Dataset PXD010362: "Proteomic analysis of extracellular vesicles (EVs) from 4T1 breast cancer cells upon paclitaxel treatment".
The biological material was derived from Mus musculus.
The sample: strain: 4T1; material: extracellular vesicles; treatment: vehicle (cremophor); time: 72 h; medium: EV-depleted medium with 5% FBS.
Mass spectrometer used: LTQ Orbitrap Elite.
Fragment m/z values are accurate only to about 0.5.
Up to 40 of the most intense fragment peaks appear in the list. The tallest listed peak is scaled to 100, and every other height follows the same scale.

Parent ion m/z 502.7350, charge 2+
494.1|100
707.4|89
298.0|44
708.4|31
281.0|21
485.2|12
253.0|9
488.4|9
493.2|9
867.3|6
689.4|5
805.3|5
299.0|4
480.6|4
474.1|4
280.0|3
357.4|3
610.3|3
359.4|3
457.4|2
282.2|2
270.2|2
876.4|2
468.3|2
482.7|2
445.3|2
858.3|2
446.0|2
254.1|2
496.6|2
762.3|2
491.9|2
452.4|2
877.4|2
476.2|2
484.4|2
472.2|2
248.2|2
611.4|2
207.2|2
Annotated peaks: 610.3 y6 | 707.4 y7 +P | 298.0 b2 +C[Carbamidomethyl]H | 858.3 b8 | 689.4 y7-H2O | 280.0 b2-H2O | 281.0 b2-NH3 | 270.2 a2 | 494.1 parent-H2O 2+ | 708.4 y7 13C
Best hit: C[Carbamidomethyl]HPGTFTGK - strong, 95%
Mods: carbamidomethylation on C1
Theoretical neutral mass: 1003.4546 Da
Precursor error: +0.9 ppm
Bonds covered: 3 of 8
Protein match: Tumor necrosis factor receptor superfamily member 23 (Tnfrsf23, Q9ER63)
Position in protein: 75-83
Taxon: Mus musculus
Order taken from the database: C1-H2, G4-G8